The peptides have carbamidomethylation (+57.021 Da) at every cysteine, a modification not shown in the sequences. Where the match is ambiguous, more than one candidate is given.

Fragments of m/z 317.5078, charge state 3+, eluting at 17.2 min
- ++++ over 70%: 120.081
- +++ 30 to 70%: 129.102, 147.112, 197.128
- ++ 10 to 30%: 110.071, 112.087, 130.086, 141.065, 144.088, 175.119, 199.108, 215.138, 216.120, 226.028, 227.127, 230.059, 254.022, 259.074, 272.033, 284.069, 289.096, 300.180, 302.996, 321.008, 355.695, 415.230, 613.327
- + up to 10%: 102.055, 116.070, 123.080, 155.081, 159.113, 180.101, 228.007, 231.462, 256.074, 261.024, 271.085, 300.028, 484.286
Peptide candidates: {"FLM[Oxidation]KGPNK": "high"}
Molecular formula: C43H71N11O11S
Bonds covered: 2 of 7
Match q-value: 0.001
Organism: Homo sapiens
Precursor neutral mass: 949.502 Da
Stretches of unproven order: F1-K4, G5-N7
Peaks accounted for: 147.112 (y1), 415.230 (y4), 129.102 (y1-H2O), 130.086 (y1-NH3), 120.081 (immonium F)

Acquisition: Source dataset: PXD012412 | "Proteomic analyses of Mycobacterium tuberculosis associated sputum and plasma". Species listed for the study: Mycobacterium tuberculosis and Homo sapiens. Sample details: material: blood plasma; extract: FASP tryptic digest. Digestion of the proteins employed trypsin. The peptide ions were fragmented by HCD; the mass spectrometer was Q Exactive.